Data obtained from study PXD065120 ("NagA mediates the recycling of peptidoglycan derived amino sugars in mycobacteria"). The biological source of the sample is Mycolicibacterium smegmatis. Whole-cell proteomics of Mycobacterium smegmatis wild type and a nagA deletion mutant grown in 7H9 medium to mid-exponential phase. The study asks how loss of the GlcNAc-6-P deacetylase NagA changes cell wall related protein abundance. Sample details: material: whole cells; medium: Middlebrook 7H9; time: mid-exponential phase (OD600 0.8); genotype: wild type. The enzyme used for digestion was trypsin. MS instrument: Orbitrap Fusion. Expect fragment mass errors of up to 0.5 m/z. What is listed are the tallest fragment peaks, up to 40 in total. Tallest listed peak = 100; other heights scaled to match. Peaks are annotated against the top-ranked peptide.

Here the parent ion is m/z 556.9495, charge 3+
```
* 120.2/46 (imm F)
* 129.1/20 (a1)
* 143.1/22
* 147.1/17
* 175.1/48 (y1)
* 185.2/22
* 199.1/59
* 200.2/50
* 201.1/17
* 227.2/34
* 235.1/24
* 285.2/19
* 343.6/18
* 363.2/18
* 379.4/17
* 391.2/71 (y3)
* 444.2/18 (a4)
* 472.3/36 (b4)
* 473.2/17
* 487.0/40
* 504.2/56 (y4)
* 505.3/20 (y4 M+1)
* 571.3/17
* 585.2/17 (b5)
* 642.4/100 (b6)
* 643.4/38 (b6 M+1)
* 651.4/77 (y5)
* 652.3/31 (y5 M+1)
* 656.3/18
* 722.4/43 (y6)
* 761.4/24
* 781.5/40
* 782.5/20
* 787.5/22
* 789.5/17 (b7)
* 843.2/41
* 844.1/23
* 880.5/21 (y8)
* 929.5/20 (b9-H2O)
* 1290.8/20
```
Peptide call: RGEELGFGTAFISER - secure
Mods: none; Precursor mass error: -0.0 ppm; Matched intensity: 53%; Backbone bonds with an ion: 9 of 14; Neutral mass: 1667.827 Da; Order not shown by the fragments: R1-E4, G8-T9, S13-E14